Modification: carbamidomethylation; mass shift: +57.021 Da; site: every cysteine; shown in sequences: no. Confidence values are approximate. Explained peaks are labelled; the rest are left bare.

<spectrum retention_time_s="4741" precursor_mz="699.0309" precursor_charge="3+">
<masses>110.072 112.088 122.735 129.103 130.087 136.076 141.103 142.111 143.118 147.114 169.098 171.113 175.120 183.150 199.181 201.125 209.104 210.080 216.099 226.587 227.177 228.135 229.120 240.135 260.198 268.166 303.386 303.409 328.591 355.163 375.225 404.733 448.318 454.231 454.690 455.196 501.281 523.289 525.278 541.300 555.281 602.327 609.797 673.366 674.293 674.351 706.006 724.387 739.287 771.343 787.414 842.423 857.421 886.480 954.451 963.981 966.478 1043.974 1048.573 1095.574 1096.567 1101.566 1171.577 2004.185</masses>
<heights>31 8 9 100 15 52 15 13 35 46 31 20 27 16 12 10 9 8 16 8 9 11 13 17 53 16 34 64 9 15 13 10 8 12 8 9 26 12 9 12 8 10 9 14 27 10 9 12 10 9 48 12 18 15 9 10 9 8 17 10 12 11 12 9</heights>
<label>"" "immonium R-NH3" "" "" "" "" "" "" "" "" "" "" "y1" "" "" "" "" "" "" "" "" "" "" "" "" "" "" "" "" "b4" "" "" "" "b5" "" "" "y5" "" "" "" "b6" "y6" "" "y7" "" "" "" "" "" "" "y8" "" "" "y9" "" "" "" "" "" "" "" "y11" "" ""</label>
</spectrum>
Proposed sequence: DAPAVTATPAVSQVNATPAASR (prob. 90%)
Mods: none; Precursor mass error: +0.2 ppm; Share of listed intensity explained: 17%; Cleavages seen: 10 of 21; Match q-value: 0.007; Species: Drosophila melanogaster; Observed mass: 2094.071 Da

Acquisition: The sample material stems from Drosophila melanogaster. Proteins were cut into peptides with trypsin. Fragmentation was done with HCD.